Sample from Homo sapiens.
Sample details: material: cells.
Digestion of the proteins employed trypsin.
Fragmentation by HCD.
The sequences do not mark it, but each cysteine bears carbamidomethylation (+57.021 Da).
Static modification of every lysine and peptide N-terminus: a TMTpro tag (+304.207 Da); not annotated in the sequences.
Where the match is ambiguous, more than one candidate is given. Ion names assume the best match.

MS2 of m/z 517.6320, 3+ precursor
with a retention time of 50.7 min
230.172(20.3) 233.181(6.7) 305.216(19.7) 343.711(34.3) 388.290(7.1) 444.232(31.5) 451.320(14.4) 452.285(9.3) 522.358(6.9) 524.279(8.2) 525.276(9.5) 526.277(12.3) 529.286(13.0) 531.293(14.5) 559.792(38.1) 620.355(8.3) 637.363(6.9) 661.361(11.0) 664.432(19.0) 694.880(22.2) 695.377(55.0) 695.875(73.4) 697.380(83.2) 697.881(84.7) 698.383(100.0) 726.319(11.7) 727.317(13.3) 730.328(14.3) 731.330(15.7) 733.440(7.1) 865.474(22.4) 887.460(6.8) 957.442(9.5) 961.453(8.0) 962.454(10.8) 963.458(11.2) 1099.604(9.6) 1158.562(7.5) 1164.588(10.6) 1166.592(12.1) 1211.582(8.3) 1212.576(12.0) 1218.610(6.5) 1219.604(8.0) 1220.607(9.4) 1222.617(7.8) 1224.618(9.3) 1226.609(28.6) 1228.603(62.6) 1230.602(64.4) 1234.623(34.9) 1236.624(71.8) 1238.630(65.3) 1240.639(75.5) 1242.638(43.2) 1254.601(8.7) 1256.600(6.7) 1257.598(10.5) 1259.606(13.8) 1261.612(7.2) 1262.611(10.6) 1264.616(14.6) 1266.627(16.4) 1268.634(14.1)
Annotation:
305.22 cleaved tag
451.32 y1
452.29 b1
522.36 y2
637.36 b4
664.43 y4
887.46 b6
1099.60 y9
Call: FGGALDAAAK, carrying a sodium ion in place of a proton (+21.982 Da) at an undetermined site
Reliability: 40%